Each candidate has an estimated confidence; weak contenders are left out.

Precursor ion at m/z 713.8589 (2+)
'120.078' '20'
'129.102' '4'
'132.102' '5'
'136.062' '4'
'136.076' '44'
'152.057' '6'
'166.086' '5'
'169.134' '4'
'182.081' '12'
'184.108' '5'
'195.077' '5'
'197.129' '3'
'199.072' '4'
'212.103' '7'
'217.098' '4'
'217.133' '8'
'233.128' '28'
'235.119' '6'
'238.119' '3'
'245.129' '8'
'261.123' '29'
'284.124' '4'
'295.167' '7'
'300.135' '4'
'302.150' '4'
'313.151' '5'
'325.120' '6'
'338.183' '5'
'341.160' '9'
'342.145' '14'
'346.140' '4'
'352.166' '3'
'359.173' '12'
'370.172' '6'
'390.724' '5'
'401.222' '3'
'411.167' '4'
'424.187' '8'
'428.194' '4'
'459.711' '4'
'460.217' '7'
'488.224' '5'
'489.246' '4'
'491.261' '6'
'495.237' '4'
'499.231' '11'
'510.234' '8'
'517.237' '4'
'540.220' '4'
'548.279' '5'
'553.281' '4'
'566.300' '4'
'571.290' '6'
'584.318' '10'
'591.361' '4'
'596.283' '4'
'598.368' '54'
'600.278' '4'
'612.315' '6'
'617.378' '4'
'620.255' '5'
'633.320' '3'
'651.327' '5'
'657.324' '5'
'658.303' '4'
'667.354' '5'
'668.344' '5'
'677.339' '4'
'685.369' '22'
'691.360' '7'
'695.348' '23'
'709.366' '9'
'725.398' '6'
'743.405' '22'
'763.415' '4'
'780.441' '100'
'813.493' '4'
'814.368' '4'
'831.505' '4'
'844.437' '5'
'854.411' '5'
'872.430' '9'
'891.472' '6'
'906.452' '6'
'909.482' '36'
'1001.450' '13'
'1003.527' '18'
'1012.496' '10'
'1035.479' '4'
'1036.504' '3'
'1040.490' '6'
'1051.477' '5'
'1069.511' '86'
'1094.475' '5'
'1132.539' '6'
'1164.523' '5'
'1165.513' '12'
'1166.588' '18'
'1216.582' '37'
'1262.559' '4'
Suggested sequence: YPYPYPHTLYL (confidence 99%)
Formula: C73H95N13O17 | Monoisotopic mass: 1425.6969 Da | Intensity explained: 25% | Backbone bonds with an ion: 7 of 10 | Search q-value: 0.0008 | Organism: Homo sapiens | Observed mass: 1425.703 Da
Peak identities: 132.10 y1, 136.08 imm Y, 233.13 a2, 261.12 b2, 295.17 y2, 424.19 b3, 459.71 b7²⁺, 495.24 internal-PYPH, 499.23 internal-YPHT, 510.23 b8²⁺, 596.28 internal-PYPHT, 612.32 internal-PHTLY, 709.37 internal-PYPHTL, 725.40 y6-H2O, 743.41 y6, 1001.45 b8-H2O, 1003.53 y8, 1132.54 b9, 1166.59 y9

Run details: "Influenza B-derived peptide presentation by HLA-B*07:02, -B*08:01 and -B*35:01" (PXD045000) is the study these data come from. Organism: Homo sapiens. Recorded for this sample: strain: C1R.B*35:01; material: B-lymphoblastoid cells; genotype: transfected with HLA-B*35:01; treatment: uninfected; extract: HLA class I peptides immunopurified with W6/32 antibody; fraction: pool 2. There was no protease digestion in this experiment. Mass spectrometer: Q Exactive.